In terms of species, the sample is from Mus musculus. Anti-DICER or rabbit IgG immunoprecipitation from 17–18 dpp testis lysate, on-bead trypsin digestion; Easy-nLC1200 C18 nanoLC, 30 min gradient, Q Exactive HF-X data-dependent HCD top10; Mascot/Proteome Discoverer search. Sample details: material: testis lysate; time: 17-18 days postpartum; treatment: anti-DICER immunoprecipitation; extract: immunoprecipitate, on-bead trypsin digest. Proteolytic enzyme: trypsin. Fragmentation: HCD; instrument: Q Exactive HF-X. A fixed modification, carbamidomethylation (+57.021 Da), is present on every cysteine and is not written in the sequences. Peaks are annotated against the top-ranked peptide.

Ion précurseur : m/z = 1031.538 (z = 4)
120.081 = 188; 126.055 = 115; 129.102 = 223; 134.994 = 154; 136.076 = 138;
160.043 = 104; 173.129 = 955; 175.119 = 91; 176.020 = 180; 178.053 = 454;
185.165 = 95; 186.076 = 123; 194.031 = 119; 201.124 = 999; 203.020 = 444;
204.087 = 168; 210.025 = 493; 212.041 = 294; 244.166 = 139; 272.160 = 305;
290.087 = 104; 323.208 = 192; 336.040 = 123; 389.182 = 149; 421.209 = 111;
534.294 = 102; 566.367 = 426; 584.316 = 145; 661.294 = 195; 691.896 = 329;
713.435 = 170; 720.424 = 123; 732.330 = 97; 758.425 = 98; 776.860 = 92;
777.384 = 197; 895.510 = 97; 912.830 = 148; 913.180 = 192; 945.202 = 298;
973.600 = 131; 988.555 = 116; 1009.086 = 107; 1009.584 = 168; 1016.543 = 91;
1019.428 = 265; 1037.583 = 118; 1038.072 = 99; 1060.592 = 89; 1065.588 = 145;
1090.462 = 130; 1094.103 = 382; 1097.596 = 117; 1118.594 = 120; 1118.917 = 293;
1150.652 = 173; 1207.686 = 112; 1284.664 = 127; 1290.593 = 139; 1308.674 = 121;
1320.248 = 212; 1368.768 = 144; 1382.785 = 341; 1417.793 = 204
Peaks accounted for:
y1 +R	175.119
y9	1060.592
y12 +PPK	1382.785
y12++	691.896
y15++ +FIF	895.510
y17++ +SV	988.555
y19++ +GP	1065.588
y20++ +G	1094.103
y21++ +L	1150.652
y24++ +PEL	1320.248
y25++ +P	1368.768
y25+++	912.830
y26+++ +P	945.202
y35+++	1284.664
b2 +TV	201.124
b3 +A	272.160
b12	1290.593
a2	173.129
a3	244.166
PPK internal	323.208
PPPE internal	421.209
PPPEL internal	534.294
PSTCSK internal	661.294
immonium F	120.081
Rank 1: TVAPSTCSKPTCPPPELLGGPSVFIFPPKPKDTLMISR (fairly confident)
Modified residues: only the fixed ones; Molecular formula: C186H300N46O53S3; Monoisotopic mass: 4122.1356 Da; Share of listed intensity explained: 46%; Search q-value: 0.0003; Observed mass: 4122.123 Da